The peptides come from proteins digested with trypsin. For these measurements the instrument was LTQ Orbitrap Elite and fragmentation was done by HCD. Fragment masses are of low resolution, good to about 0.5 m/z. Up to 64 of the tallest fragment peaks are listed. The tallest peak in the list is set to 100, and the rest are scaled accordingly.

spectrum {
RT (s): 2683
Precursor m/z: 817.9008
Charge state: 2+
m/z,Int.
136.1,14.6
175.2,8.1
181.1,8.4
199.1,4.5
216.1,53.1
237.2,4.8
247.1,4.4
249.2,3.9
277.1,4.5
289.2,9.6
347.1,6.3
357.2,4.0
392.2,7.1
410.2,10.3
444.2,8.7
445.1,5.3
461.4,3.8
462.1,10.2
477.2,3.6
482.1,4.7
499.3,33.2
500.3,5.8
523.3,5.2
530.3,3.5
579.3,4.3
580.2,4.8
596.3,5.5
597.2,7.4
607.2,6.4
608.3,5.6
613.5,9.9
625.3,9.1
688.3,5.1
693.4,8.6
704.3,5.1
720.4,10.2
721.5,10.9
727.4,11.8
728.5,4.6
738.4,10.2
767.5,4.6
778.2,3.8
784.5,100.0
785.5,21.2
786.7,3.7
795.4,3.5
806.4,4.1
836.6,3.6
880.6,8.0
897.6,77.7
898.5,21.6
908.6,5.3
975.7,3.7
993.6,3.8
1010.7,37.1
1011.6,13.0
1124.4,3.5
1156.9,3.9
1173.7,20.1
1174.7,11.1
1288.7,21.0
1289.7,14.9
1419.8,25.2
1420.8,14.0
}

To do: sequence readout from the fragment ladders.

The 2+ precursor at m/z 817.9008 corresponds to a neutral mass of 1633.787 Da.

The y ions, taken from the C-terminus, build up from water plus a proton (19.018):
y1 175.2: +156.2 = R
y2 289.2: +114.0 = N
y4 499.3: +210.1 = possibly L/I + P
y5 613.5: +114.2 = N
y6 727.4: +113.9 = N
y7 784.5: +57.1 = G
y8 897.6: +113.1 = L/I
y9 1010.7: +113.1 = L/I
y10 1173.7: +163.0 = Y
y11 1288.7: +115.0 = D
y12 1419.8: +131.1 = M
Mass difference, last y ion to MH+: 215.0 = possibly K/Q + S, or N + T

The b series is read from the N-terminus and starts from a proton (1.007):
b2 216.1: +215.1 = possibly K/Q + S, or N + T
b3 347.1: +131.0 = M
b4 462.1: +115.0 = D
b5 625.3: +163.2 = Y
b6 738.4: +113.1 = L/I
b8 908.6: +170.2 = possibly A + V, or G + L/I

What the steps support is [gap 215.1]MDYLLGNN[gap 210.1]NR; they leave the rest open. L = Leu or Ile.

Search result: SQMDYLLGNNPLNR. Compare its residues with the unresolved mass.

Gap 215.1 -> SQ (215.091)
Gap 210.1 -> PL (210.137)
Calculated mass 1633.788 Da; observed 1633.787 Da.

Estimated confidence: 0.99
Ions assigned:
* 784.5 = y7
* 897.6 = y8
* 216.1 = b2
* 1010.7 = y9
* 499.3 = y4
* 1419.8 = y12
* 898.5 = y8 isotope
* 785.5 = y7 isotope
* 1288.7 = y11
* 1173.7 = y10
* 1289.7 = y11 isotope
* 136.1 = imm. Y
* 1420.8 = y12 isotope
* 1011.6 = y9 isotope
* 727.4 = y6
* 1174.7 = y10 isotope
* 721.5 = b6-NH3
* 462.1 = b4
* 720.4 = b6-H2O
* 738.4 = b6
* 613.5 = y5
* 289.2 = y2
* 625.3 = b5
* 444.2 = b4-H2O
* 175.2 = y1
* 607.2 = b5-H2O
* 347.1 = b3
* 500.3 = y4 isotope
* 596.3 = y5-NH3
* 908.6 = b8
* 728.5 = y6 isotope
* 767.5 = y7-NH3
* 199.1 = b2-NH3
* 993.6 = y9-NH3